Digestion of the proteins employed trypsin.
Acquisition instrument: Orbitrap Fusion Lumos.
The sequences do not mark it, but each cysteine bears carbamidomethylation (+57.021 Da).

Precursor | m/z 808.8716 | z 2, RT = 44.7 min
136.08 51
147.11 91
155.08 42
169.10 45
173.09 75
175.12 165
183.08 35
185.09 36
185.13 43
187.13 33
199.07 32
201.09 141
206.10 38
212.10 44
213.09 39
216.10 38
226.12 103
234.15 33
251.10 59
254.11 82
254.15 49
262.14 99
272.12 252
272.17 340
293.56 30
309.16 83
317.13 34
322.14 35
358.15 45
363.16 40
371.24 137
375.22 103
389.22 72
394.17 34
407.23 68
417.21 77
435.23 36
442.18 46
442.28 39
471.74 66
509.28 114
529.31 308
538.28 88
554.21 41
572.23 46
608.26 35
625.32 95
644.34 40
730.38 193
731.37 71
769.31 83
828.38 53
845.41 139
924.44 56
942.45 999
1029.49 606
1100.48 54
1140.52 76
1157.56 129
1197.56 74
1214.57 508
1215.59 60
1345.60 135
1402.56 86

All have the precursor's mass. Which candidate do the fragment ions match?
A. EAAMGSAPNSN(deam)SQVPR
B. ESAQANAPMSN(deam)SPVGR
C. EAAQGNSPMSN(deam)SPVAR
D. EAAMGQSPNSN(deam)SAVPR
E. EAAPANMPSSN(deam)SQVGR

Choice D (EAAMGQSPNSN(deam)SAVPR).

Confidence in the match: 85%
Alternative assignments: EAAMGQSPN(deam)SNSAVPR (10%)
Marked peaks, assuming the first:
| m/z | ion |
|---|---|
| 173.09 | a2 |
| 175.12 | y1 |
| 183.08 | b2-H2O |
| 185.09 | SP internal |
| 201.09 | b2 |
| 212.10 | PN internal |
| 216.10 | QS internal |
| 254.11 | b3-H2O |
| 272.12 | b3 |
| 272.17 | y2 |
| 371.24 | y3 |
| 442.18 | b5-H2O |
| 442.28 | y4 |
| 471.74 | y9²⁺ |
| 529.31 | y5 |
| 572.23 | PNSN(deam)SA internal |
| 644.34 | y6 |
| 731.37 | y7 |
| 828.38 | y8-NH3 |
| 845.41 | y8 |
| 924.44 | y9-H2O |
| 942.45 | y9 |
| 1029.49 | y10 |
| 1140.52 | y11-NH3 |
| 1157.56 | y11 |
| 1197.56 | y12-NH3 |
| 1214.57 | y12 |
| 1345.60 | y13 |